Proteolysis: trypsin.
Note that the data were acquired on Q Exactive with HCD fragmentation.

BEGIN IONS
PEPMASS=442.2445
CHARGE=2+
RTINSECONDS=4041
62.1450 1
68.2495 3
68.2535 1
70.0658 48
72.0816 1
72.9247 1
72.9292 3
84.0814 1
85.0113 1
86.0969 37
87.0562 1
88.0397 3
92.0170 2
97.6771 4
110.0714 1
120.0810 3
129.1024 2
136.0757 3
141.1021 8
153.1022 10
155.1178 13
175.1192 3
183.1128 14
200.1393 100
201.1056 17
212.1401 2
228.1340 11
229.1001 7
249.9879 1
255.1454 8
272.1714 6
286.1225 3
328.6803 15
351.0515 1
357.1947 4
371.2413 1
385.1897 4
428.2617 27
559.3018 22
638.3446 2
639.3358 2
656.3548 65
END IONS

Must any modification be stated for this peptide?
The answer is no.

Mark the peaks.
immonium P (70.0658), immonium V (72.0816), immonium L/I (86.0969), a1 (87.0562), y1 (175.1192), a2 (200.1393), internal PM-CO (201.1056), b2 (228.1340), internal PM (229.1001), y2-NH3 (255.1454), y2 (272.1714), internal PMG (286.1225), y6++ (328.6803), y3 (371.2413), internal PMGV (385.1897), y4 (428.2617), y5 (559.3018), y6 (656.3548)

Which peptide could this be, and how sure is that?
NIPMGVPR
P(correct): 99%

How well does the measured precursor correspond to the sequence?
The calculated m/z is 442.2446, so the error is -0.1 ppm.

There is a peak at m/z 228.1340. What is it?
The ion b2 gives the peak at m/z 228.1340; it corresponds to the first 2 residues (NI), charge 1+.

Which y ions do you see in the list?
y1, y2, y3, y4, y5 and y6.

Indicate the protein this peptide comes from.
Metallo-beta-lactamase family protein-like protein (LtaPh_2308000, A0A640KI35, Leishmania tarentolae), residues 51 to 58.